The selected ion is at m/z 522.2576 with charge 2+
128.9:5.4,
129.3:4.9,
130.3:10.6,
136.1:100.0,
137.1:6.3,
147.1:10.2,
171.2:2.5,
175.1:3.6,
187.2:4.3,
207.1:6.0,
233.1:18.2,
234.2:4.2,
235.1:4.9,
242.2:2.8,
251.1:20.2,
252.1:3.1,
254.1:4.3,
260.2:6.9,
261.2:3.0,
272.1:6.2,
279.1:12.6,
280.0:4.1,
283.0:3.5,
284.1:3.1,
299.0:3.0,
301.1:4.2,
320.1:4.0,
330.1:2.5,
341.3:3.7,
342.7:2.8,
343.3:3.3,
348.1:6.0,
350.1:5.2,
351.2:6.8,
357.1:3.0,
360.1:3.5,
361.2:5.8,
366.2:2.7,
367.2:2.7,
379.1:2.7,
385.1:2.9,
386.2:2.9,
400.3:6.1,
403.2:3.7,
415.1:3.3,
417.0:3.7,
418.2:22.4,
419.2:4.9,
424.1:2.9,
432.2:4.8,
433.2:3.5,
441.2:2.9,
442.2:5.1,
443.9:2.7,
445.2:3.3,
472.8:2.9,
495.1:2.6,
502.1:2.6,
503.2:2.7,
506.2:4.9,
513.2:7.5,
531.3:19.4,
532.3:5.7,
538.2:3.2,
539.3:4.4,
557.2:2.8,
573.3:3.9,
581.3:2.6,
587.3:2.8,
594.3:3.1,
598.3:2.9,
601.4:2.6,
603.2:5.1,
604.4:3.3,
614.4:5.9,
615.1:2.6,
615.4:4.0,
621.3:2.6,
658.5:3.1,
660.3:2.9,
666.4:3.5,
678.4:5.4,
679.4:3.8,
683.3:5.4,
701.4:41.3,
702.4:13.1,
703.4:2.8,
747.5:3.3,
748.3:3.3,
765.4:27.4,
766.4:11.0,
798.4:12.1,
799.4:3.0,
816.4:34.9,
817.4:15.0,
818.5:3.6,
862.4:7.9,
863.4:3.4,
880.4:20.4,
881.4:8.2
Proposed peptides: {"YDSM(+15.99)LGTLK": "secure, 99%"}
Formula: C45H74N10O16S
Explained intensity: 29%
Bond coverage: 8 of 8
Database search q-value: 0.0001
Observed mass: 1042.501 Da
Residues the ladder does not order: none
Interpreted peaks: y1 147.1 | a2 251.1 | y2 260.2 | b2 279.1 | b3-18 348.1 | y3 361.2 | b3 366.2 | y4-18 400.3 | y4 418.2 | y4 13C 419.2 | y5 531.3 | y5 13C 532.3 | y6-18 660.3 | y6 678.4 | b6 683.3 | y7 765.4 | y7 13C 766.4 | y8-18 862.4 | y8 880.4 | y8 13C 881.4

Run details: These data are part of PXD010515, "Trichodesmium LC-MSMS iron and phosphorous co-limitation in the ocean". Source species: Trichodesmium erythraeum IMS101. Sample details: strain: IMS101. Proteolysis was carried out with trypsin. Instrument for these spectra: Orbitrap Fusion. The fragment scans are low resolution (about ±0.5 m/z).